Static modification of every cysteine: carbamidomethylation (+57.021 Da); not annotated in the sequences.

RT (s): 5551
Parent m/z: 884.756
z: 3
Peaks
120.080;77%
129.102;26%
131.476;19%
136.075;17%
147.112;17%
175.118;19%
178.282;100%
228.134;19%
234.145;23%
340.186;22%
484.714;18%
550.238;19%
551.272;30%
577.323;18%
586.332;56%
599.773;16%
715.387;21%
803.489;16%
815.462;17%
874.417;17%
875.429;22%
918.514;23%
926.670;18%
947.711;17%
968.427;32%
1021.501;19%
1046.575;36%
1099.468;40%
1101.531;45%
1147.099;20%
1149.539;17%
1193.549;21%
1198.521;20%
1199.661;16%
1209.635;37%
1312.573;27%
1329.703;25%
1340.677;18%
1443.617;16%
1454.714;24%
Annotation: 147.112 -> y1 +K; 234.145 -> y2 +S; 577.323 -> y5 +TEL; 803.489 -> y7 +IL; 918.514 -> y8 +D; 1046.575 -> y9 +Q; 1209.635 -> y10 +Y; 1340.677 -> y11 +M; 1454.714 -> y12 +N; 968.427 -> b8; 484.714 -> b8(2+); 1099.468 -> b9 +M; 550.238 -> b9(2+); 599.773 -> b10(2+) +V; 1312.573 -> b11 +N; 1443.617 -> b12 +M; 129.102 -> y1-18; 136.075 -> Y immonium
Shortlist:
  NVLTHCDQMVNMYQDILTELSK (confident, 98%)
Modified residues: only the fixed ones
Explained intensity: 40%
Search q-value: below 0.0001
Source protein: Inositol polyphosphate 4-phosphatase type II (INPP4B, O15327)
Position in protein: 299-320
Protein's organism: Homo sapiens

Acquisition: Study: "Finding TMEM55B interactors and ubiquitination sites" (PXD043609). The sample was taken from Homo sapiens. Experimental condition: strain: U2OS; material: cells; genotype: overexpression of TMEM55B-GFP; extract: GFP immunoprecipitation, gel bands. The peptides result from digestion with trypsin. Mass spectrometer: Orbitrap Fusion Lumos. Fragmentation method: HCD.